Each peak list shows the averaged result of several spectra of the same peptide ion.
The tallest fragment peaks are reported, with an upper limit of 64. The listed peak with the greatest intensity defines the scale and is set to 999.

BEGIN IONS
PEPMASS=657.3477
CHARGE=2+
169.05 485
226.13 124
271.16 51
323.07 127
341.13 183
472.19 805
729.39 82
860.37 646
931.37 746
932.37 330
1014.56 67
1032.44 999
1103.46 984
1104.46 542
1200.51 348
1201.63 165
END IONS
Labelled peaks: 472.19 y4; 860.37 y7 +EC(+57.02)V; 931.37 y8 +A; 1032.44 y9 +T; 1103.46 y10 +A; 1200.51 y11 +P; 271.16 y2-NH3; 1014.56 y9-H2O; 932.37 y8 M+1; 1104.46 y10 M+1; 1201.63 y11 M+1
Sequences that fit:
#1 IPATAEC(+57.02)VPSIR | very high
Modifications: carbamidomethylation on C7
Order not shown by the fragments: E6-V8, P9-R12

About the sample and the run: Sample species: Zea mays. Acquired with HCD fragmentation. Fragment tolerance: 0.5 m/z.